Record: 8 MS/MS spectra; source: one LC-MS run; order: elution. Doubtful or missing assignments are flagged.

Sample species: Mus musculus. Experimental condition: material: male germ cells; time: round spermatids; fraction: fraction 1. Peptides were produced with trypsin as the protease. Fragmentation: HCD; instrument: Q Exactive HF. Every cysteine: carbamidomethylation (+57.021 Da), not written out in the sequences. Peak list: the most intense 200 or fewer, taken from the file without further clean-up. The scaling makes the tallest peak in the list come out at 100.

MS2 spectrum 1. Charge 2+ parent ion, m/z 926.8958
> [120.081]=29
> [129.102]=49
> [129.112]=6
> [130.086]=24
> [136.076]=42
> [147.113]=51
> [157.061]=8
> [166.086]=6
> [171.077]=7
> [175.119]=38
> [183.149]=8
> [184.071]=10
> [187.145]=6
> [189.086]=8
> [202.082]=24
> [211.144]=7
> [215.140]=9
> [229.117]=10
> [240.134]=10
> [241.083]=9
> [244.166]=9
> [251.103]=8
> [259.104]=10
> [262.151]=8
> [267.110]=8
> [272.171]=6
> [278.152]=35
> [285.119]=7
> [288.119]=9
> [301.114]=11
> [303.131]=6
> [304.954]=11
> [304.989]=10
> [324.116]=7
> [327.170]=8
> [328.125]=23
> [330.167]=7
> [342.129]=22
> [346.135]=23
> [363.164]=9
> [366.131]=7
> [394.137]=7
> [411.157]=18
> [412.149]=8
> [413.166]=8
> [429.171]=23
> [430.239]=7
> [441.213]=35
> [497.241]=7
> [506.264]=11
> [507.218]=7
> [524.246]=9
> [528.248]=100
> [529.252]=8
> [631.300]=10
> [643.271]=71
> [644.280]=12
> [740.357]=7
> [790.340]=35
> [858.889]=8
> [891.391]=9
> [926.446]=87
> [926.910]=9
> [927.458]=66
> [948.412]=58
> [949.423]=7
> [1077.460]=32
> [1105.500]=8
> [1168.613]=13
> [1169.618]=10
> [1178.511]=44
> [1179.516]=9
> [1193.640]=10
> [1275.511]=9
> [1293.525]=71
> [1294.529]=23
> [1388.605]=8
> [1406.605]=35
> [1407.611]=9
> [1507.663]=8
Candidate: GSNSTLDTEGTFN(deam)SYMK - 99%
Peak identities:
528.248	y4
1293.525	y11
643.271	y5
948.412	y8
147.113	y1
129.102	y1-H2O
1178.511	y10
136.076	immonium Y
790.340	y6
1406.605	y12
441.213	y3
278.152	y2
1077.460	y9
120.081	immonium F
130.086	y1-NH3
202.082	int. SN
429.171	b5-H2O
346.135	b4
1294.529	y11 13C
328.125	b4-H2O
644.280	y5 13C
259.104	b3
184.071	int. SN-H2O
229.117	int. LD
1179.516	y10 13C
215.140	int. TL
891.391	y7
1407.611	y12 13C
288.119	int. TEG
1275.511	y11-H2O
529.252	y4 13C
1507.663	y13
1388.605	y12-H2O
251.103	int. SY
189.086	int. ST
171.077	int. ST-H2O
285.119	int. NST-H2O
949.423	y8 13C
366.131	int. N(deam)SY
330.167	int. TLD
303.131	int. NST
187.145	int. TL-CO

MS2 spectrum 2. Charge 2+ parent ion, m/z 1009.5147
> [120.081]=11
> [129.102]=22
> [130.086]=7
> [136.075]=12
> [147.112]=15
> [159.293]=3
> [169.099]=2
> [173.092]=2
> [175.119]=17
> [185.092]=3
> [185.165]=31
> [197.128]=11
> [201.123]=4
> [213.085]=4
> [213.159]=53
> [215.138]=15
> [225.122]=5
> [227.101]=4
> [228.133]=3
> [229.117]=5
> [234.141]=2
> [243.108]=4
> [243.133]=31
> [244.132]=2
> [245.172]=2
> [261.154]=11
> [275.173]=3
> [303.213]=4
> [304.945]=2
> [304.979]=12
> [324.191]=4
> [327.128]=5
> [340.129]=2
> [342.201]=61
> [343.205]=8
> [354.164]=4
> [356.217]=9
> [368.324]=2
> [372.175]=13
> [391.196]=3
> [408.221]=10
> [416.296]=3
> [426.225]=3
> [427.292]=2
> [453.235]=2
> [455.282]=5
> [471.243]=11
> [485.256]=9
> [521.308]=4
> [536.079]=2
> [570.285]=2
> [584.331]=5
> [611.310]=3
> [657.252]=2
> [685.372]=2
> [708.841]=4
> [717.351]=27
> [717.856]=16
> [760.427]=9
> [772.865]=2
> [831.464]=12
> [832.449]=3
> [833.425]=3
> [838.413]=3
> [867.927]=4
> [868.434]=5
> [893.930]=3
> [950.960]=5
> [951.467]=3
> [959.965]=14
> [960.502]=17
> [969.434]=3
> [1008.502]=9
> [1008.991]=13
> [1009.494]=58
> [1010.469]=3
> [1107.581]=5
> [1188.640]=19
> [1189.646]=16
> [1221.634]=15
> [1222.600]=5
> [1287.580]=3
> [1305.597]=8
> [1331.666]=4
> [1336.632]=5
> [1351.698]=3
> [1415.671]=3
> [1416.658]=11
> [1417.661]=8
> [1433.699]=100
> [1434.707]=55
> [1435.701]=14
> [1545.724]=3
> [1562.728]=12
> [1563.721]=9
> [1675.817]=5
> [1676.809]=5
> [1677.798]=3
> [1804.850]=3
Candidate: VLELEPDNFEATNELRK isolated at M+1 - 99%
Peak identities:
1433.699	y12
342.201	b3
1434.707	y12 13C
213.159	b2
243.133	int. LE
185.165	a2
717.351	y12++
129.102	y1-H2O
960.502	y8
717.856	y12++ 13C
147.112	y1
215.138	int. LE-CO
1221.634	y10
1435.701	y12 13C2
372.175	int. ELE
1562.728	y13
831.464	y7
120.081	immonium F
1416.658	y12-NH3
1563.721	y13 13C
760.427	y6
356.217	int. LEL
485.256	int. LELE
343.205	b3 13C
1417.661	y12-NH3 13C
130.086	y1-NH3
1676.809	y14 13C
327.128	int. PDN
1675.817	y14
1107.581	y9
584.331	b5
1336.632	y11
225.122	int. LE-H2O
455.282	b4
950.960	y16-NH3++
213.085	int. PD
708.841	y12-NH3++
324.191	b3-H2O
303.213	y2
227.101	int. EP
354.164	int. ELE-H2O
1804.850	y15
893.930	y15-H2O++
416.296	y3
1545.724	y13-NH3
951.467	y16-NH3++ 13C
185.092	int. PD-CO
1415.671	y12-H2O
611.310	y10++
838.413	y14++
772.865	y13-H2O++
427.292	a4
173.092	int. AT

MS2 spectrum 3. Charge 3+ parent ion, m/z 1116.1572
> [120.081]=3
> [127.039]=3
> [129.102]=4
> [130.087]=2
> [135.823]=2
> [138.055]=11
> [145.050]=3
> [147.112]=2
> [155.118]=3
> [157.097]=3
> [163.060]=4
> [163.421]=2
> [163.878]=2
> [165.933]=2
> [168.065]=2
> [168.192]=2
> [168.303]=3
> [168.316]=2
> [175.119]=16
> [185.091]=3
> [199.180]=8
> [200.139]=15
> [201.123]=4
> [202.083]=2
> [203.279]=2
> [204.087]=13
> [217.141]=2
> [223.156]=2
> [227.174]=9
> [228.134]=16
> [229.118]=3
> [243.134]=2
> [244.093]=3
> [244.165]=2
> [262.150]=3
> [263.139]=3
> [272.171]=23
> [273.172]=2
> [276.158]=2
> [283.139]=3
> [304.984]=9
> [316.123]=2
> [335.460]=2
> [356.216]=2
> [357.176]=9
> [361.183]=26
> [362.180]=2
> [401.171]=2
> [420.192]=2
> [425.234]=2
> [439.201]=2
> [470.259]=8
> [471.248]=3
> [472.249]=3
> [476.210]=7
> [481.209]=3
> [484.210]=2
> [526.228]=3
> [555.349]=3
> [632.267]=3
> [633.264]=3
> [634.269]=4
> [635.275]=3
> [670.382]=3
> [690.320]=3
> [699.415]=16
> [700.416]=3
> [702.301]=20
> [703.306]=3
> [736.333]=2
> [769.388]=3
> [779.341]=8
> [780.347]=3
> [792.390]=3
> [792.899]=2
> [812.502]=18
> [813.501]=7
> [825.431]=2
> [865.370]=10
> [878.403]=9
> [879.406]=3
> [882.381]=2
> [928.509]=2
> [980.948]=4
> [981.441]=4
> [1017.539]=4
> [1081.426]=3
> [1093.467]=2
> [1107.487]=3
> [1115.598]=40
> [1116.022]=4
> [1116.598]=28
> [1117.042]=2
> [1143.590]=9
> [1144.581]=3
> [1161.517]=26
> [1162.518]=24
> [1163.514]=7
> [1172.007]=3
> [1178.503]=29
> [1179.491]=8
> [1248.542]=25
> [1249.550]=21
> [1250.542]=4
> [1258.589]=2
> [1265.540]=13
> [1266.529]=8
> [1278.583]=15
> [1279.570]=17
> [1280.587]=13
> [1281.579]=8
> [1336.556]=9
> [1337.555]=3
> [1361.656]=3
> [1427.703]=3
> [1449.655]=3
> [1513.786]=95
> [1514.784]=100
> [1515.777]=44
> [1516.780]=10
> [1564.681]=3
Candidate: NLNNSNLFSPVNHDSEDLASPSEYPEN(deam)GER - 90%
Peak identities:
1178.503	y10
361.183	y3
702.301	y6
228.134	b2
175.119	y1
200.139	a2
1265.540	y11
865.370	y7
1336.556	y12
476.210	y4
703.306	y6 13C
526.228	b5-NH3
633.264	y11++
1172.007	y21++
1081.426	y9
1449.655	y13
1564.681	y14
120.081	immonium F
1337.555	y12 13C
316.123	int. NNS
882.381	y16-NH3++
439.201	b4-NH3

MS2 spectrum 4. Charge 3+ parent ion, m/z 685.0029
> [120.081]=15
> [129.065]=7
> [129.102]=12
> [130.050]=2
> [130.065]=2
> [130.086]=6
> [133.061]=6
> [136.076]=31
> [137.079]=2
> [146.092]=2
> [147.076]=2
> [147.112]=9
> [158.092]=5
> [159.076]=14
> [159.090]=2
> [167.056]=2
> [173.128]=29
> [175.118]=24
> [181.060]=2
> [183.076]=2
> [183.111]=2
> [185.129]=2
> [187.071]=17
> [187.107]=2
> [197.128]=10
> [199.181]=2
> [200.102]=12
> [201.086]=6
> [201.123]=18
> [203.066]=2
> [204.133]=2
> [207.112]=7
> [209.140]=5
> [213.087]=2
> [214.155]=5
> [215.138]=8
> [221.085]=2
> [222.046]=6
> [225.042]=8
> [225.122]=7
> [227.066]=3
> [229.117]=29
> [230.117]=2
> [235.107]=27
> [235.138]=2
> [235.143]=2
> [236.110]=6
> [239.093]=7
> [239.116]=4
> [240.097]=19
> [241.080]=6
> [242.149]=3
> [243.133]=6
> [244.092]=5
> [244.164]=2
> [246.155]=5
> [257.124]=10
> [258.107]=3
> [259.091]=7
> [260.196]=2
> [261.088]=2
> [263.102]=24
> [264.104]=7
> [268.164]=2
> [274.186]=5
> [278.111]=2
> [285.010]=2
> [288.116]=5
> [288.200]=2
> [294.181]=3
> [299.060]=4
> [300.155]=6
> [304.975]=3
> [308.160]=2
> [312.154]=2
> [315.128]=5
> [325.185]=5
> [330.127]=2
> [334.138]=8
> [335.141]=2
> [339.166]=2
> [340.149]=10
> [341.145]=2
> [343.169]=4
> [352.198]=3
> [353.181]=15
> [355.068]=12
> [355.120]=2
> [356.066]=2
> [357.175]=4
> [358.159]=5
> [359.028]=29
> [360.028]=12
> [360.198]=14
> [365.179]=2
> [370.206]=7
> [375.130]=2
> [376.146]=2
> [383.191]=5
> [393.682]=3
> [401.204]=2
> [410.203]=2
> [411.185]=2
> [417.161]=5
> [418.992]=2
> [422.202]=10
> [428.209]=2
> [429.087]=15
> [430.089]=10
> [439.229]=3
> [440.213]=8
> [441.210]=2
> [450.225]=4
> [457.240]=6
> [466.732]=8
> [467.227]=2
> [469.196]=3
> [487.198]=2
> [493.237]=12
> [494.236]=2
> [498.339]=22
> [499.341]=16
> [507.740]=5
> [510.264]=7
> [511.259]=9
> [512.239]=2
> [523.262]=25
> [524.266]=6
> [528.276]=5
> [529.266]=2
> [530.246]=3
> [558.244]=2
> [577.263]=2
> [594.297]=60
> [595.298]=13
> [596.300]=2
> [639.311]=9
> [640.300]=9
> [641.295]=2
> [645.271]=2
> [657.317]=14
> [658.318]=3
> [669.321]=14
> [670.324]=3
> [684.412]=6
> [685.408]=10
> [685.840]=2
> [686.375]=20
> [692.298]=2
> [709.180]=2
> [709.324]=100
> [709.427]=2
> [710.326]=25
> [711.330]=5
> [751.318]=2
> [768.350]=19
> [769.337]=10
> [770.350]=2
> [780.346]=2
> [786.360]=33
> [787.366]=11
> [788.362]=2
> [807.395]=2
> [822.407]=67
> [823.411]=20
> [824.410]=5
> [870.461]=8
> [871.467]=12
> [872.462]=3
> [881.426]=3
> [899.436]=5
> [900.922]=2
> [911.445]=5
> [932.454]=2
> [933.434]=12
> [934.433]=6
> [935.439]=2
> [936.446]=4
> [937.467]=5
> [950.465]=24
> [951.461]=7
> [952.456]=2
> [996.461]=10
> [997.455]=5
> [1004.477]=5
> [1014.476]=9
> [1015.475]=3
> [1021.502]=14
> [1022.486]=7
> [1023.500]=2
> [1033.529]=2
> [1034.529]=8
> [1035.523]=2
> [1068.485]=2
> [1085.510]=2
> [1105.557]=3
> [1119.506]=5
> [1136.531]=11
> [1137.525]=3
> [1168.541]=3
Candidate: no confident match

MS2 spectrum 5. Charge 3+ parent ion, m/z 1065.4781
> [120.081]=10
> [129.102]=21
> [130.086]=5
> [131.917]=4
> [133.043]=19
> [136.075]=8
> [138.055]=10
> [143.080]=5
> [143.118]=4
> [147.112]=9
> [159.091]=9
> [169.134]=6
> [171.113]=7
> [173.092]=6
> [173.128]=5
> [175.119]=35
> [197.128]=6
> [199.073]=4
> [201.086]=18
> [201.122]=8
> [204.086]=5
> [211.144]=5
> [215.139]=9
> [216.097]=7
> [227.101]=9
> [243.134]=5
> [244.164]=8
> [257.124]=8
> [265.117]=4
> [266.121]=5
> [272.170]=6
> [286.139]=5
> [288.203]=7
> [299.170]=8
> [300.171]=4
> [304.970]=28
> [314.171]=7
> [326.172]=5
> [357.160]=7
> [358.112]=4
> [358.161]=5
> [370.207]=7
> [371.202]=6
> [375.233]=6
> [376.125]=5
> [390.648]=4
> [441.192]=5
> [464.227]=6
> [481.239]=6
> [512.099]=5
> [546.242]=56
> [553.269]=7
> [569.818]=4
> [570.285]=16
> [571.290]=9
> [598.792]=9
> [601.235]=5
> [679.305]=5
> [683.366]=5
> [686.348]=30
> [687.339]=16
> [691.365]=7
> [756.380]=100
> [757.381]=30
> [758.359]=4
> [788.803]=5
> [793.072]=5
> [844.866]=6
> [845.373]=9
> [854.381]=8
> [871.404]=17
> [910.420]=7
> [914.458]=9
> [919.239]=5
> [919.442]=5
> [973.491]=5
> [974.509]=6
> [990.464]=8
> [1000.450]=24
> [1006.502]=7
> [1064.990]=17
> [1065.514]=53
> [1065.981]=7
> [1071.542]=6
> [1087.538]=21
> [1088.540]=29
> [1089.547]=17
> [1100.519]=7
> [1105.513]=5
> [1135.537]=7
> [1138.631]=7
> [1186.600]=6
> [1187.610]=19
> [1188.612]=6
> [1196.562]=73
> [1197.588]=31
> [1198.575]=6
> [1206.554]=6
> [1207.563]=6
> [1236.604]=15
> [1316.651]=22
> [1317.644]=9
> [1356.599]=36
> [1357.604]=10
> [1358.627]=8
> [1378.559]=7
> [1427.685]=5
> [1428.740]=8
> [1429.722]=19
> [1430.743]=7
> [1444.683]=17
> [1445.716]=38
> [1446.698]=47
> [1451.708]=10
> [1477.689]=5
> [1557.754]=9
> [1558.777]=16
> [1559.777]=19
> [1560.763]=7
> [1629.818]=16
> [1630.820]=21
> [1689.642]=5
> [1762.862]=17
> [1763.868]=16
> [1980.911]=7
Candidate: QSCPELQHTAADGLESICPVEDPLPGGCR isolated at M+1 - 90%
Peak identities:
756.380	y7
1196.562	y11
546.242	y5
1356.599	y12
175.119	y1
757.381	y7 13C
1000.450	y9
133.043	immonium C(cam)
871.404	y8
1357.604	y12 13C
598.792	y11++
854.381	y8-NH3
216.097	b2
910.420	b17-H2O++
357.160	int. CPV
1378.559	b13-NH3
286.139	int. DGL
326.172	int. PVE
919.442	y17-H2O++
376.125	b3
265.117	y5-NH3++
358.112	b3-H2O
199.073	b2-NH3

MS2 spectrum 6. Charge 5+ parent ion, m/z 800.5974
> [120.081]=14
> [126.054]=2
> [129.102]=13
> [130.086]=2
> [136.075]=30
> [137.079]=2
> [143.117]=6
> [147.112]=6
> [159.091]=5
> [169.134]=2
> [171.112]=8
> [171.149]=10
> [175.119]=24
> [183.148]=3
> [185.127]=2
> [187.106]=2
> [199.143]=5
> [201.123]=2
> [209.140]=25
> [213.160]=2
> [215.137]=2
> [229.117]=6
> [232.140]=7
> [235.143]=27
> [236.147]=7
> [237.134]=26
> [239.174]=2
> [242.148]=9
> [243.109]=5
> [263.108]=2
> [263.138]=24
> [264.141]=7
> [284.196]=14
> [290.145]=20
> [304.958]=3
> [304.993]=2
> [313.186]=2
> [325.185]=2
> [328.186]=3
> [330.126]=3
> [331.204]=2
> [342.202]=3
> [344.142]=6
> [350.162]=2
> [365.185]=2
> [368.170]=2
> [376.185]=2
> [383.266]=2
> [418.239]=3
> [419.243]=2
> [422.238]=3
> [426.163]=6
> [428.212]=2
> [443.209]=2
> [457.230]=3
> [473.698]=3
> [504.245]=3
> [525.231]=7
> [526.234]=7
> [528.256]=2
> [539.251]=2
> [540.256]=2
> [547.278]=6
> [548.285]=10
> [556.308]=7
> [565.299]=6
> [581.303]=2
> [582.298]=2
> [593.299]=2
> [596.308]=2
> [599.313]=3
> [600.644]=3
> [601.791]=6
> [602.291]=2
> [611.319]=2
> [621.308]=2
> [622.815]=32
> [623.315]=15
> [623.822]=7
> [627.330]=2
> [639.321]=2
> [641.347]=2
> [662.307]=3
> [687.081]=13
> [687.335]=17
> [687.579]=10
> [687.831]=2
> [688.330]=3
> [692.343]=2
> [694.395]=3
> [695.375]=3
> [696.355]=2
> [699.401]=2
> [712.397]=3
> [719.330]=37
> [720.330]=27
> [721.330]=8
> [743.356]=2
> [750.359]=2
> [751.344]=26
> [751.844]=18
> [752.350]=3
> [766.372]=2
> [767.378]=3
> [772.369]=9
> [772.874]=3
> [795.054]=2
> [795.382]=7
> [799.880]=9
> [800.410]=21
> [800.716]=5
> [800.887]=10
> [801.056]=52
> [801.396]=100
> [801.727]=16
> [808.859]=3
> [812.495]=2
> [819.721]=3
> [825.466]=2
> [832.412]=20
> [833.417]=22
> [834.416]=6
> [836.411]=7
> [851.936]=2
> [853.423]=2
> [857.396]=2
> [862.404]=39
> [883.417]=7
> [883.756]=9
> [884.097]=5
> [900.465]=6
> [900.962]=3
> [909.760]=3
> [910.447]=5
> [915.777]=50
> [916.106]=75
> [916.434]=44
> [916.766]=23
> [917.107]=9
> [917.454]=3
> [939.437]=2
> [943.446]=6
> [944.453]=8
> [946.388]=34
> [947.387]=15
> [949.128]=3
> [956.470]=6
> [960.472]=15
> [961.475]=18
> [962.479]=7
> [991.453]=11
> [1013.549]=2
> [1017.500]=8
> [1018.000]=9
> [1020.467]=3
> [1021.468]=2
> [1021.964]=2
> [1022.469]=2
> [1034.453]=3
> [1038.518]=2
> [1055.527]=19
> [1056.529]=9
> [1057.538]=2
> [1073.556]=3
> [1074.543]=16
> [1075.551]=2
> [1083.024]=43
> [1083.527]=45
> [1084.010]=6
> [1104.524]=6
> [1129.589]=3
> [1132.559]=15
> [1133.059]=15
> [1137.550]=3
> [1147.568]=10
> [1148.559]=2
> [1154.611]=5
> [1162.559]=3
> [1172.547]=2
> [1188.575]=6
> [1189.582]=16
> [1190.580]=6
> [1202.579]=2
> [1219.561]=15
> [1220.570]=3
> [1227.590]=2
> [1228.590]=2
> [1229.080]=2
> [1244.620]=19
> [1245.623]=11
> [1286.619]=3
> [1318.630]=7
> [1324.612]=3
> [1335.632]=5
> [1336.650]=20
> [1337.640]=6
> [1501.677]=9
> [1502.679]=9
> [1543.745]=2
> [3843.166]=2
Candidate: VVNQGTLLDDVVPPINPPREIDDPSDKKPEEWDDR isolated at M+1 - 90%
Peak identities:
916.106	y23+++ 13C
915.777	y23+++
916.434	y23+++ 13C2
946.388	y7
751.344	y12++
175.119	y1
916.766	y23+++ 13C3
290.145	y2
1055.527	b10
751.844	y12++ 13C
1219.561	y20++
947.387	y7 13C
171.149	a2
1056.529	b10 13C
1501.677	y12
1502.679	y12 13C
883.756	y22+++ 13C
556.308	int. PSDKK
883.417	y22+++
601.791	y9++
344.142	int. LDD
159.091	immonium W
199.143	b2
1154.611	b11
884.097	y22+++ 13C2
473.698	y7++
752.350	y12++ 13C2
1324.612	y22++
712.397	b7
599.313	b6
422.238	int. PPIN
457.230	int. LLDD
330.126	int. DDV
694.395	b7-H2O
1162.559	y19++
342.202	int. LLD
695.375	b7-NH3
808.859	y13++
313.186	b3
1202.579	y9
602.291	y9++ 13C
1038.518	b10-NH3
1057.538	b10 13C2
325.185	int. PIN
581.303	b6-H2O
428.212	int. PSDK
443.209	int. LDDV

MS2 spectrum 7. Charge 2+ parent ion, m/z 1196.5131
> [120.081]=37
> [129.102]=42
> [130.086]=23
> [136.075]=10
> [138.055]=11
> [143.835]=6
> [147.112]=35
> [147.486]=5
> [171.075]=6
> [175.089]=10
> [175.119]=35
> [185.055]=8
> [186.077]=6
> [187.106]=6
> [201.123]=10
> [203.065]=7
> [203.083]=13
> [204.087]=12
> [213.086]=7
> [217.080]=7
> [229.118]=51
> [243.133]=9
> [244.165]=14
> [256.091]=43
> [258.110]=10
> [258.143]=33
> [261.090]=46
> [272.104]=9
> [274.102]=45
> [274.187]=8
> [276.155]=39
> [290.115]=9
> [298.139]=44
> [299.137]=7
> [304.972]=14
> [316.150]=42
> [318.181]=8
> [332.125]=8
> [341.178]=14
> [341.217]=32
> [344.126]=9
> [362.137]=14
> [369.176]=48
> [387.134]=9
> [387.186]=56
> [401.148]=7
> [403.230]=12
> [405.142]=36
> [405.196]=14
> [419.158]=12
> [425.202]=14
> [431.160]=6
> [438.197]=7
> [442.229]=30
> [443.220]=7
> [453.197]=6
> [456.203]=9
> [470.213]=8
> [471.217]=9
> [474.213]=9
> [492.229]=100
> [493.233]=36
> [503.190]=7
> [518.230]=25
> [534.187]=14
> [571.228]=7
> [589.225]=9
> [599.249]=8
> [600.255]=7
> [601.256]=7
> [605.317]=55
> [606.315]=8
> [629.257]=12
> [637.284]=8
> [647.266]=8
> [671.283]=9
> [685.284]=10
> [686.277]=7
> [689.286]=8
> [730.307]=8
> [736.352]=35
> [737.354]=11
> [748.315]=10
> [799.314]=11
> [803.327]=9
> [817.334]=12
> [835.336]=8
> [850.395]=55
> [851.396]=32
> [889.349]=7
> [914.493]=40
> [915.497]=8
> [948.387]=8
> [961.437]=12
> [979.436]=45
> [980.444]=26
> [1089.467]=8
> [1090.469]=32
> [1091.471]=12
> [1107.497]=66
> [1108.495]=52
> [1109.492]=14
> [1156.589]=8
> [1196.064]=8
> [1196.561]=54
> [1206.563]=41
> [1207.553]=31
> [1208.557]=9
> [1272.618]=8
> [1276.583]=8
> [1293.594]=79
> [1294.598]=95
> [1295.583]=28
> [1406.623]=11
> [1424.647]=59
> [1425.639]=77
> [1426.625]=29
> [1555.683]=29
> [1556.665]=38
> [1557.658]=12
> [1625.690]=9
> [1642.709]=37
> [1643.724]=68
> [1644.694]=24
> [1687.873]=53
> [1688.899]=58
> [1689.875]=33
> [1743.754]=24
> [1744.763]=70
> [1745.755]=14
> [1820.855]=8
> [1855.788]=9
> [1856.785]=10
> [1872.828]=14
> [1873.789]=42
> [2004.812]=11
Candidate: LDSAMETSMMSVQENMLSEEK isolated at M+2 - 99%
Peak identities:
492.229	y4
1294.598	y11 13C
1293.594	y11
1425.639	y12 13C
1744.763	y15 13C
1643.724	y14 13C
1107.497	y9
1424.647	y12
387.186	b4
605.317	y5
850.395	y7
1108.495	y9 13C
229.118	b2
369.176	b4-H2O
261.090	int. ME
979.436	y8
274.102	int. DSA
298.139	b3-H2O
256.091	int. DSA-H2O
316.150	b3
129.102	y1-H2O
1206.563	y10
276.155	y2
1642.709	y14
493.233	y4 13C
405.142	int. DSAM
147.112	y1
736.352	y6
258.143	y2-H2O
1090.469	y9-NH3
851.396	y7 13C
1555.683	y13
980.444	y8 13C
518.230	b5
1743.754	y15
130.086	y1-NH3
405.196	y3
1745.755	y15 13C2
362.137	int. MET
1109.492	y9 13C2
203.083	int. AM
1091.471	y9-NH3 13C
629.257	b6-H2O
817.334	b8-H2O
419.158	int. SAME
1406.623	y12-H2O
737.354	y6 13C
258.110	int. QE
175.089	int. AM-CO
201.123	a2
748.315	b7
290.115	int. SAM
474.213	y4-H2O
344.126	int. MET-H2O
272.104	int. SAM-H2O
1625.690	y14-NH3
471.217	int. VQEN
647.266	b6
730.307	b7-H2O
185.055	int. DS-H2O
606.315	y5 13C
332.125	int. AME
203.065	int. DS
217.080	int. SE
503.190	int. QENM
187.106	int. SV

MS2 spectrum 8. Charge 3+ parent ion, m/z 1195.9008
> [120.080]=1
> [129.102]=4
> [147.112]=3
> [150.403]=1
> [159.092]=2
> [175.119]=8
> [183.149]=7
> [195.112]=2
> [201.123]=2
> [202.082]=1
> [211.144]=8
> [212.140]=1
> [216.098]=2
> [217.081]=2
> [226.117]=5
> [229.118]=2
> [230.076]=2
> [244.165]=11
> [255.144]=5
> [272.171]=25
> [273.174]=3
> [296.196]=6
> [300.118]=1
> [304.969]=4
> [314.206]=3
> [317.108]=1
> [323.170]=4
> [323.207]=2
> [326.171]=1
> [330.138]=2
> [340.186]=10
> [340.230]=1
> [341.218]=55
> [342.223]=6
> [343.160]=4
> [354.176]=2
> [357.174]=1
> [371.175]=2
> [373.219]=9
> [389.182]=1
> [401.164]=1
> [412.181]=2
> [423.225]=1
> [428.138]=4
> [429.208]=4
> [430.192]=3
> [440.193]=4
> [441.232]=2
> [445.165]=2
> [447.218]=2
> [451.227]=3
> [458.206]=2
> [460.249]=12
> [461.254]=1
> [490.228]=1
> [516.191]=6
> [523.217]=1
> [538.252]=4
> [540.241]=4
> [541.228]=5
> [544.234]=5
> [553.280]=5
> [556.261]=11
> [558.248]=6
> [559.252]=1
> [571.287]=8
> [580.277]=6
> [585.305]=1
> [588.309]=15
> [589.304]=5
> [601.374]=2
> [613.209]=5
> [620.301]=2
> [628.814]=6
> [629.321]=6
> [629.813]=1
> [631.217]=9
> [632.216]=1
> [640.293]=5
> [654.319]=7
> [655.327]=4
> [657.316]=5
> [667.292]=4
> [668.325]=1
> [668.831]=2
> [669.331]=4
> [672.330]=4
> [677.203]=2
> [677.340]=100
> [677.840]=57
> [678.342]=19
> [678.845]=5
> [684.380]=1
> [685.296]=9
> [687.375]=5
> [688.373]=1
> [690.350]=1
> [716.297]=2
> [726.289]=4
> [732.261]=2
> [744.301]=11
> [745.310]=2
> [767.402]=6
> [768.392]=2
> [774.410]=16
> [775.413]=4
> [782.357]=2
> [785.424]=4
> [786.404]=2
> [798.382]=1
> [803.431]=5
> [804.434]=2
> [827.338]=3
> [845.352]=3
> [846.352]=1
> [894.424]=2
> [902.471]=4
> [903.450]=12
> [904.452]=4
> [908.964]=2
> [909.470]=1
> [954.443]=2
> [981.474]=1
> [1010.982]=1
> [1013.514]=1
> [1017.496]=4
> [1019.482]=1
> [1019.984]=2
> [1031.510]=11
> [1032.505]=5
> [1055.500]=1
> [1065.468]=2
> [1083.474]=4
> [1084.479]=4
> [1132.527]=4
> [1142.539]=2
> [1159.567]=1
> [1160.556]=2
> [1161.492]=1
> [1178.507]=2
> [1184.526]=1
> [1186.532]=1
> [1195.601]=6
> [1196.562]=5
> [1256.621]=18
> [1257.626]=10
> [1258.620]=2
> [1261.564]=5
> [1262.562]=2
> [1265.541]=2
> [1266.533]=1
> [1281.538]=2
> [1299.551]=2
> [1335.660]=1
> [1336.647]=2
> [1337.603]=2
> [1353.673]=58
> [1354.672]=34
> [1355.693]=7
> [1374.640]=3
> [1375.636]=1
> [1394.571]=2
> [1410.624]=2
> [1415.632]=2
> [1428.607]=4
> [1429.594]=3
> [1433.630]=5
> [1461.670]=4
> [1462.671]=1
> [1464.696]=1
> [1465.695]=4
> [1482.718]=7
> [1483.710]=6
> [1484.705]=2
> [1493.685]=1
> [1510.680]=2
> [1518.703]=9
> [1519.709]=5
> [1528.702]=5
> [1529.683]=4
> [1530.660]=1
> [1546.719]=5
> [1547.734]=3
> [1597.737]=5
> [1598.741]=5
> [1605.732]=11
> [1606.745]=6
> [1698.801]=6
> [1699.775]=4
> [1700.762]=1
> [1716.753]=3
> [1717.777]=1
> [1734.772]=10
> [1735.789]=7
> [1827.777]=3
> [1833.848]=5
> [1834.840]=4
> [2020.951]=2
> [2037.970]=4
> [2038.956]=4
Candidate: LSIMGSLTPSDTDDLPLETDEPPQQESVQSTPR isolated at M+2 - 99%
Peak identities:
677.340	y12++
1353.673	y12
677.840	y12++ 13C
1354.672	y12 13C
272.171	y2
678.342	y12++ 13C2
1256.621	y11
774.410	y7
588.309	y5
903.450	y8
460.249	y4
1031.510	y9
556.261	int. PLETD
1257.626	y11 13C
340.186	int. PLE
631.217	int. PSDTDD
373.219	y3
211.144	int. LP
571.287	b6-H2O
175.119	y1
1482.718	y13
183.149	int. LP-CO
629.321	y11++ 13C
296.196	b3-H2O
1698.801	y15
1483.710	y13 13C
628.814	y11++
516.191	int. PSDTD
589.304	b6
1598.741	y14 13C
226.117	int. PQ
1032.505	y9 13C
803.431	b8
1546.719	b15
1597.737	y14
687.375	y6
678.845	y12++ 13C3
255.144	y2-NH3
2038.956	y18 13C
785.424	b8-H2O
1465.695	y13-NH3
904.452	y8 13C
669.331	y12-NH3++ 13C
2037.970	y18
775.413	y7 13C
323.170	int. PPQ
451.227	int. PPQQ
273.174	y2 13C
314.206	b3
1547.734	b15 13C
229.118	int. DL
620.301	y11-NH3++
668.831	y12-NH3++
1142.539	y10-NH3
1258.620	y11 13C2
195.112	int. PP
1484.705	y13 13C2
1336.647	y12-NH3
216.098	int. QS
804.434	b8 13C
217.081	int. DT
441.232	int. PLET
1415.632	b14-H2O
201.123	b2
1019.984	y18++ 13C
354.176	int. PQQ
2020.951	y18-NH3
632.216	int. PSDTDD 13C
1019.482	y18++
684.380	b7-H2O
401.164	int. TPSD
1335.660	y12-H2O
1464.696	y13-H2O
389.182	int. SIMG
1010.982	y18-NH3++
1159.567	y10
300.118	int. PSD
326.171	int. DLP
688.373	y6 13C
461.254	y4 13C